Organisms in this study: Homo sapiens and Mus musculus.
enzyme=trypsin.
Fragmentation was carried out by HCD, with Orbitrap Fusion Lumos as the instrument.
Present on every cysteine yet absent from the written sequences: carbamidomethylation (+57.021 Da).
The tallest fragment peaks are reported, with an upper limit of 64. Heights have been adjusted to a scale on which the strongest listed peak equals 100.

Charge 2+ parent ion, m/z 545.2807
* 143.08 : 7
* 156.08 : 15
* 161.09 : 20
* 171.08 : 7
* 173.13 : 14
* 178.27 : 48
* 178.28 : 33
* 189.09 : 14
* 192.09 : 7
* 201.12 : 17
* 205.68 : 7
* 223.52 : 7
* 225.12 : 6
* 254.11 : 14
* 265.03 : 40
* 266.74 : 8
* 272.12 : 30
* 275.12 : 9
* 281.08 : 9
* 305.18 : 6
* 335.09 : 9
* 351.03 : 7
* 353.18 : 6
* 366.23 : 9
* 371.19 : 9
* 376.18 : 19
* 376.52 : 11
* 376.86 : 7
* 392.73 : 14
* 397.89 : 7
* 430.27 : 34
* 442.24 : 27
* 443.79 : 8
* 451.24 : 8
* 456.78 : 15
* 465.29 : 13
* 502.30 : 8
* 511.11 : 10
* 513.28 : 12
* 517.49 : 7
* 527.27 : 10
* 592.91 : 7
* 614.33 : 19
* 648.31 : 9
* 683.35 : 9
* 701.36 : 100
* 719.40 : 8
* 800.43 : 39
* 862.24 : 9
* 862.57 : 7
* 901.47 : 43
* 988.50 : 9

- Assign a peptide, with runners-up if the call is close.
  TSTVSTAHASK
Estimated probability: 0.99
Close rivals: none

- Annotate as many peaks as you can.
  y(3) +ASK	305.18
y(4) +H	442.24
y(5) +A	513.28
y(6) +T	614.33
y(7) +S	701.36
y(8) +V	800.43
y(9) +T	901.47
y(9)++	451.24
y(10) +S	988.50
b(2) +TS	189.09
b(7)	648.31
y(7)-H2O	683.35
b(2)-H2O	171.08
b(3)-H2O	272.12
b(4)-H2O	371.19
a(2)	161.09
int. TV-CO	173.13
int. TV	201.12

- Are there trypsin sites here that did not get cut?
  The peptide contains none.